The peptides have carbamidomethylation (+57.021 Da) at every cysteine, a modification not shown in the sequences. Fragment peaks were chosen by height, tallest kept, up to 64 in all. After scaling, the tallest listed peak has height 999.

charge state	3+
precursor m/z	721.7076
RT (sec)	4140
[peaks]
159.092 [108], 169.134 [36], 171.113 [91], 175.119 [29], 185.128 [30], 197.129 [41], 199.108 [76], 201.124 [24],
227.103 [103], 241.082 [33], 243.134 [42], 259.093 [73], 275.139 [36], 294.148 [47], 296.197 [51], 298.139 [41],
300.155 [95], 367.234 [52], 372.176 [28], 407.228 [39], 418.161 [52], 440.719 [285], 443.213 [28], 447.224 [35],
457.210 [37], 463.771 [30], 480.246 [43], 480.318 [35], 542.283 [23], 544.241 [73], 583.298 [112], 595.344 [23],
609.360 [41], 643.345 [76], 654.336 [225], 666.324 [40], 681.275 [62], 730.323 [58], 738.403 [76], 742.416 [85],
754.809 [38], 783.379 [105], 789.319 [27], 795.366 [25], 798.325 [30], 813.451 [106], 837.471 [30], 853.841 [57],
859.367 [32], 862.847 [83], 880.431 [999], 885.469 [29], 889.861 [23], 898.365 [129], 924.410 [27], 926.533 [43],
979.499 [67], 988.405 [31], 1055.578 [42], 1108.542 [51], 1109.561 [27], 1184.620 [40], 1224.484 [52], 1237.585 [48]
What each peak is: {"175.119": "y1", "583.298": "y5", "654.336": "y6", "783.379": "y7", "880.431": "y8", "440.719": "y8 2+", "979.499": "y9", "1108.542": "y10", "1237.585": "y11", "171.113": "b2", "300.155": "b3", "447.224": "b4", "643.345": "b6", "742.416": "b7", "813.451": "b8", "926.533": "b9", "1055.578": "b10", "1184.620": "b11", "169.134": "int. PV-CO", "185.128": "int. AL", "197.129": "int. PV", "199.108": "int. PE-CO", "227.103": "int. PE", "241.082": "int. EE-H2O", "243.134": "int. LE", "259.093": "int. EE", "296.197": "int. PVV", "298.139": "int. PEA", "367.234": "int. PVVA", "372.176": "int. LEE", "443.213": "int. ALEE", "480.318": "int. PVVAL", "609.360": "int. PVVALE"}
Proposed sequence: VAEFPVVALEEVPEAGFFGR
Probability correct: 0.99
Not ruled out: none
Modified residues: none
Molecular formula: C102H151N23O29
Error: -1.8 ppm
Backbone bonds with an ion: 14 of 19
Source protein: serine-type D-Ala-D-Ala carboxypeptidase (dac, Q0KEW8)
Residues: 368-387
Stretches of unproven order: V1-A2, P5-V6, G16-G19

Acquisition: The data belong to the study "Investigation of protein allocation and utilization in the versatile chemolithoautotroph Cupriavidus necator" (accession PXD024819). Organism of origin: Cupriavidus necator H16. The sample: strain: H16 (DSM 428); genome: GCA_000009285.2; material: whole cells; setting: chemostat steady state; medium: minimal medium, ammonium limitation (fructose carbon source); dilution rate: 0.20 per hour. The peptides come from proteins digested with trypsin. Instrument = Q Exactive HF; fragmentation = HCD.